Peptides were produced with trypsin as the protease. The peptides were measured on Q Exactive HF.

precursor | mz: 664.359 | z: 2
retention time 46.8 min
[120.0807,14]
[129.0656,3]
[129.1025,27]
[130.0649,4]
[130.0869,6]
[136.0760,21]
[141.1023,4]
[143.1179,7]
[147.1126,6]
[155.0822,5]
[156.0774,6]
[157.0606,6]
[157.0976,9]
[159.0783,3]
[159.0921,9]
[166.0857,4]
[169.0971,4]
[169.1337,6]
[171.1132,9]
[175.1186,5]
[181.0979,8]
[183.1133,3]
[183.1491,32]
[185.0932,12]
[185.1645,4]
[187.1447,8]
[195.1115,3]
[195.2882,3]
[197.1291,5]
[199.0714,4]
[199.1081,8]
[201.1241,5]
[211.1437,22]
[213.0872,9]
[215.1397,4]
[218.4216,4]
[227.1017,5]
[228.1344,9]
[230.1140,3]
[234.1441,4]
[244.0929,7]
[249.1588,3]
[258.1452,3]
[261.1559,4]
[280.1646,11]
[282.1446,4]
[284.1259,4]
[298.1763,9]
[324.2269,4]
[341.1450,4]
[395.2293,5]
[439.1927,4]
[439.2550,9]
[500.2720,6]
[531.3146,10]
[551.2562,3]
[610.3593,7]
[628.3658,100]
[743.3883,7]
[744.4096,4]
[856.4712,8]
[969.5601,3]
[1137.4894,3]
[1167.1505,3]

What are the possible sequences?
SSSPLIDPPSLSK - 0.99

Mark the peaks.
y(1)-H2O 129.1025 | y(1)-NH3 130.0869 | y(1) 147.1126 | b(2)-H2O 157.0606 | y(2) 234.1441 | b(3)-H2O 244.0929 | SPL-H2O internal 280.1646 | PPS internal 282.1446 | SPL internal 298.1763 | PLI internal 324.2269 | b(4)-H2O 341.1450 | PPSL internal 395.2293 | PLID internal 439.2550 | y(5) 531.3146 | y(6)-H2O 610.3593 | y(6) 628.3658 | y(7) 743.3883 | y(8) 856.4712 | y(9) 969.5601

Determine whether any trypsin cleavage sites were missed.
None present.

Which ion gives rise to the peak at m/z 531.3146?
The annotation at m/z 531.3146 is y(5), which stands for the last 5 residues (PSLSK), charge 1+.

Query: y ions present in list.
y1, y2, y5, y6, y7, y8 and y9.